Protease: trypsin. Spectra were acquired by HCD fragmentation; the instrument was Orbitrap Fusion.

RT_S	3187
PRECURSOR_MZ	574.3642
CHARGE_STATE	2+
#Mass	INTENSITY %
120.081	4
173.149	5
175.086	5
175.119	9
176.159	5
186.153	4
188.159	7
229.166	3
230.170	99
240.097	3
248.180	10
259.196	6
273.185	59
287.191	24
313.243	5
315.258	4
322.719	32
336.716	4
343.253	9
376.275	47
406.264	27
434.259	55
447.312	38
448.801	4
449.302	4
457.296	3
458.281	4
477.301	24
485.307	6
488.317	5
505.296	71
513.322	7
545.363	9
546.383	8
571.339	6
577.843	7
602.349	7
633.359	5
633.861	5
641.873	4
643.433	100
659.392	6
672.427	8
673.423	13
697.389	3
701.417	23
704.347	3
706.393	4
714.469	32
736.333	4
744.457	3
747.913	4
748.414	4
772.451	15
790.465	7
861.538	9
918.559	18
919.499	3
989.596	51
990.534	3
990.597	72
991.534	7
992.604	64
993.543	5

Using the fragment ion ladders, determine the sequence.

With a charge of 2+, the precursor at m/z 574.3642 amounts to 1146.714 Da as a neutral molecule.

Start at 19.018 (water plus a proton) and follow the y series from the C-terminus:
y1 376.275: +357.257 = K(+229.16)
y2 447.312: +71.037 = A
y3 546.383: +99.071 = V
y4 643.433: +97.050 = P
y5 714.469: +71.036 = A
y6 861.538: +147.069 = F
From the last y ion to the intact peptide (MH+): 286.18 = G with the terminal +229.16

For the b series, read from the N-terminus and start from a proton (1.007):
b1 287.191: +286.184 = G with the terminal +229.16
b2 434.259: +147.068 = F
b3 505.296: +71.037 = A
b4 602.349: +97.053 = P
b5 701.417: +99.068 = V
b6 772.451: +71.034 = A
Between the last b ion and the whole peptide (MH+ - H2O): 357.26 = K(+229.16)

The match is the peptide (tmt)-GFAPVAK(tmt). Its calculated mass is 1146.717 Da.

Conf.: 99%
Explained peaks:
- 120.081: imm. F
- 230.170: cleaved tag
- 259.196: a1
- 287.191: b1
- 376.275: y1
- 406.264: a2
- 434.259: b2
- 447.312: y2
- 477.301: a3
- 505.296: b3
- 546.383: y3
- 602.349: b4
- 643.433: y4
- 673.423: a5
- 701.417: b5
- 714.469: y5
- 744.457: a6
- 772.451: b6
- 861.538: y6